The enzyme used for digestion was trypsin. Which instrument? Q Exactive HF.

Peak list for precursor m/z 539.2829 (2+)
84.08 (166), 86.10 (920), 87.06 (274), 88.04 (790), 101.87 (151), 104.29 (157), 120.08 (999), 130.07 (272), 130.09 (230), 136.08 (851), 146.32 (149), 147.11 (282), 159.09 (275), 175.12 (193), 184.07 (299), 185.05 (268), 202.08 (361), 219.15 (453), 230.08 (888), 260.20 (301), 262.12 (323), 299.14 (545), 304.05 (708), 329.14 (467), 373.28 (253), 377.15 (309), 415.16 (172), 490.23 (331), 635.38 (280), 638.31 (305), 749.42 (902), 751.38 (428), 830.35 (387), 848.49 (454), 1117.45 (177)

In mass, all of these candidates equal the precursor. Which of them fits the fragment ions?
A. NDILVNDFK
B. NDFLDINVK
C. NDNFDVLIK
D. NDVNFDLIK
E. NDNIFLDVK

Pick D, NDVNFDLIK. Matched b and y ions stand at 3 for A, 5 for B, 5 for C, 8 for D and 3 for E.

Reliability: very high, 99%
Identified fragments: 84.08 (imm(K-NH3)); 86.10 (imm(L/I)); 87.06 (a1); 88.04 (imm(D)); 120.08 (imm(F)); 130.09 (y1-NH3); 147.11 (y1); 202.08 (a2); 230.08 (b2); 260.20 (y2); 262.12 (int NF); 329.14 (b3); 373.28 (y3); 377.15 (int NFD); 490.23 (int NFDL); 635.38 (y5); 749.42 (y6); 848.49 (y7)